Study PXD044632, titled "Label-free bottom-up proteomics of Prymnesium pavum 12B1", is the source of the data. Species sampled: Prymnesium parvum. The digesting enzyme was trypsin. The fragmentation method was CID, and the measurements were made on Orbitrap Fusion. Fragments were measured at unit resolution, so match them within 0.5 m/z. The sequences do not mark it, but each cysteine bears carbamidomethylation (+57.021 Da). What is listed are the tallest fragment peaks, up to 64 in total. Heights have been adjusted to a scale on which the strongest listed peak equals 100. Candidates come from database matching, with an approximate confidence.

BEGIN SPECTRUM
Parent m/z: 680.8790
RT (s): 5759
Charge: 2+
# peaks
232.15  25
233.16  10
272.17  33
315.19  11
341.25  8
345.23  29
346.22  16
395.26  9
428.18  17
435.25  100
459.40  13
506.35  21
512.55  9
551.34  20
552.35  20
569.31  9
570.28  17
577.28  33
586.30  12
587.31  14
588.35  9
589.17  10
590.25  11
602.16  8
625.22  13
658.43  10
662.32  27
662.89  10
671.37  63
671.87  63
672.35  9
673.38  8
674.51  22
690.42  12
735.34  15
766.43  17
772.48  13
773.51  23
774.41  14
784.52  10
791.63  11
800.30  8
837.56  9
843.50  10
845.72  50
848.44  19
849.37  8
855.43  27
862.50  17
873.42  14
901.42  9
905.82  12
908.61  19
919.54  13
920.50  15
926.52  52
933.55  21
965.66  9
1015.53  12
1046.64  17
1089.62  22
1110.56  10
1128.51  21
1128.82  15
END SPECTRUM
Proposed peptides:
* NSILAATLAAYPR (98%)
Mods: none; Precursor error: -5.6 ppm; Share of listed intensity explained: 48%; Bond coverage: 9 of 12; Protein match: La-related protein 7 (AB1Y20_004022, A0AB34J6Y4); Protein's organism: Prymnesium parvum; Measured neutral mass: 1359.743 Da
Ion assignments: 272.17: y2, 315.19: b3, 428.18: b4, 435.25: y3, 506.35: y4, 570.28: b6, 577.28: y5, 671.37: b7, 671.87: parent-H2O²⁺, 690.42: y6, 766.43: b8-H2O, 784.52: b8, 837.56: b9-H2O, 855.43: b9, 862.50: y8, 908.61: b10-H2O, 926.52: b10, 933.55: y9, 1046.64: y10, 1089.62: b11